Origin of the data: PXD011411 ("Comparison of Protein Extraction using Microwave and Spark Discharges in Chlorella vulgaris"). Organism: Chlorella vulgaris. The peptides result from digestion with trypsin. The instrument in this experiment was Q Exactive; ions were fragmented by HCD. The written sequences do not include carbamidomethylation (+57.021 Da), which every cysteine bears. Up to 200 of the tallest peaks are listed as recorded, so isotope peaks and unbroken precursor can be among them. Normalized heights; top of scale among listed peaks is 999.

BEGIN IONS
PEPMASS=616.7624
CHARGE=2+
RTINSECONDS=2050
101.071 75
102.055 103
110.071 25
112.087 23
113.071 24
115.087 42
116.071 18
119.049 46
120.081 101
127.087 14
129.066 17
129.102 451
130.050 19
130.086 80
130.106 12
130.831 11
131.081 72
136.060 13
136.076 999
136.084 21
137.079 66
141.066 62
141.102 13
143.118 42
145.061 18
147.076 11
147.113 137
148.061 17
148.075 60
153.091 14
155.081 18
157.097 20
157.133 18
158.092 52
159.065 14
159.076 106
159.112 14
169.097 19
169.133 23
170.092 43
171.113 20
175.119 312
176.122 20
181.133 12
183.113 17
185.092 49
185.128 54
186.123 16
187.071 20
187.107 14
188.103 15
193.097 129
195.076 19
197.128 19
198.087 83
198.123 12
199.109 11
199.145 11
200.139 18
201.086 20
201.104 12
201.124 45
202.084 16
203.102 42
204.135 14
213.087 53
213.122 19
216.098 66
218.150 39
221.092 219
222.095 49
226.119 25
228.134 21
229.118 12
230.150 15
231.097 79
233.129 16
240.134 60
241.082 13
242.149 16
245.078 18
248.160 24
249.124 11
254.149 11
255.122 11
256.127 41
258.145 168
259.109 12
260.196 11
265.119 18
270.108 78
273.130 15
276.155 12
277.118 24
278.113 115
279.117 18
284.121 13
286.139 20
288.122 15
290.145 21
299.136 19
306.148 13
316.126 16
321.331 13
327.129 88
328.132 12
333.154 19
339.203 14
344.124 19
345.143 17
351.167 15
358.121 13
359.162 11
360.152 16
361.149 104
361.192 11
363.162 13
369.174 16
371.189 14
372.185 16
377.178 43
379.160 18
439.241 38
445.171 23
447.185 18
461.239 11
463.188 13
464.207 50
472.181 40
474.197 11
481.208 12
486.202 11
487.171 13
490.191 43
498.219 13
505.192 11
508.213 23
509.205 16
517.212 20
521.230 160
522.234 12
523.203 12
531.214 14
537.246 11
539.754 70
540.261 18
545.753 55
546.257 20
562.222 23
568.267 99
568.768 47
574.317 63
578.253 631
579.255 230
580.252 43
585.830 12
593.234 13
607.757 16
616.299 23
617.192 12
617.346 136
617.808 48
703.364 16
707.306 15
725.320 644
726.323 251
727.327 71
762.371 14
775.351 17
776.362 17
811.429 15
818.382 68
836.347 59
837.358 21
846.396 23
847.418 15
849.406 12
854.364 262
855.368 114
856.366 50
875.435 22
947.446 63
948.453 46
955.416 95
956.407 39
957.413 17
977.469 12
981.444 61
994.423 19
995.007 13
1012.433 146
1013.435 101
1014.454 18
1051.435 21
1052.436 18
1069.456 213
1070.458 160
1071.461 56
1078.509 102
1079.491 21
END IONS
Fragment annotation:
136.076  Imm-Y
725.320  y7
578.253  y6
175.119  y1
854.364  y8
726.323  y7 isotope
579.255  y6 isotope
221.092  b2
1069.456  y11
1070.458  y11 isotope
521.230  y5
1012.433  y10
193.097  a2
278.113  b3
855.368  y8 isotope
159.076  internal-GT
361.149  b4-H2O
102.055  Imm-E
1013.435  y10 isotope
120.081  Imm-F
955.416  y9
198.087  internal-GGT-H2O
231.097  internal-TE
131.081  internal-GT-CO
727.327  y7 2nd isotope
216.098  internal-GGT
137.079  Imm-Y isotope
141.066  internal-GT-H2O
836.347  y8-H2O
1071.461  y11 2nd isotope
213.087  internal-TE-H2O
158.092  y1-NH3
464.207  y4
856.366  y8 2nd isotope
222.095  b2 isotope
377.178  y3
490.191  b5-H2O
203.102  internal-TE-CO
277.118  internal-EF
112.087  Imm-R-NH3
1051.435  y11-H2O
290.145  y2
176.122  y1 isotope
994.423  y10-H2O
1052.436  y11-H2O isotope
279.117  b3 isotope
447.185  y4-NH3
145.061  internal-GS
379.160  b4
345.143  internal-GGTE
607.757  precursor-H2O^2+
202.084  internal-GGS
360.152  y3-NH3
707.306  y7-H2O
351.167  a4
363.162  y7^2+
259.109  internal-EF-H2O
522.234  y5 isotope
249.124  internal-EF-CO
Leading candidate: YGGTEFGGSSDR
Conf.: 99%
Modified residues: none
Error: -0.2 ppm
Bond coverage: 11 of 11
From protein: Nitrogen regulatory protein P-II (D9Q98_002472, A0A9D4YZB1)
Order not shown by the fragments: none